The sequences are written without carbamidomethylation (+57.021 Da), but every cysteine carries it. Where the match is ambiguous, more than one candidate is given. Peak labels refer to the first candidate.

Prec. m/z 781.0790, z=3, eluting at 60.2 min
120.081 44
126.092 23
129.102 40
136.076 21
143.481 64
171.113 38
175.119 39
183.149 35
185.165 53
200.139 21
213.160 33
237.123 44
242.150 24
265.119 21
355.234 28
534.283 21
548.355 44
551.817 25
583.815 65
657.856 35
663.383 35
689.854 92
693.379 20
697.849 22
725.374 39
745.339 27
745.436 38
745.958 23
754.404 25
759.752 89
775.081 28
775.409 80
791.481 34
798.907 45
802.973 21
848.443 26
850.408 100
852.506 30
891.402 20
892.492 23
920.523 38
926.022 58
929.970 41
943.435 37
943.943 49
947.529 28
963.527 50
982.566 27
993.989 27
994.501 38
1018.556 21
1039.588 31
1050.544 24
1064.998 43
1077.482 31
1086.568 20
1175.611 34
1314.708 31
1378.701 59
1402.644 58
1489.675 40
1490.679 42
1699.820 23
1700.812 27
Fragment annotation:
* 175.119 = y1
* 548.355 = y4
* 663.383 = y5
* 791.481 = y6
* 920.523 = y7
* 534.283 = y8++
* 583.815 = y9++
* 1378.701 = y11
* 689.854 = y11++
* 725.374 = y12++
* 798.907 = y13++
* 848.443 = y14++
* 929.970 = y15++
* 1050.544 = y17++
* 171.113 = b1
* 242.150 = b2
* 355.234 = b3
* 892.492 = b7
* 963.527 = b8
* 1175.611 = b10
* 551.817 = y9-CH4SO++
* 1314.708 = y11-CH4SO
* 657.856 = y11-CH4SO++
* 693.379 = y12-CH4SO++
* 759.752 = parent-CH4SO+++
* 775.081 = parent-H2O+++
* 775.409 = parent-NH3+++
* 120.081 = imm. F
* 136.076 = imm. Y
Putative peptide: [Acetyl]-KAIQYVFAPDVM[Oxidation]EKDFLLR
Assignment confidence: 0.55

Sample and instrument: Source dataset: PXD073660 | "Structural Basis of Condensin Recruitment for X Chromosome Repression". The sample comes from Caenorhabditis elegans. Recorded for this sample: treatment: BS3 cross-linking; dose: 0.5 mM BS3; extract: in-gel trypsin digest of cross-linked bands. Cleavage enzyme: trypsin. For these measurements the instrument was Orbitrap Ascend.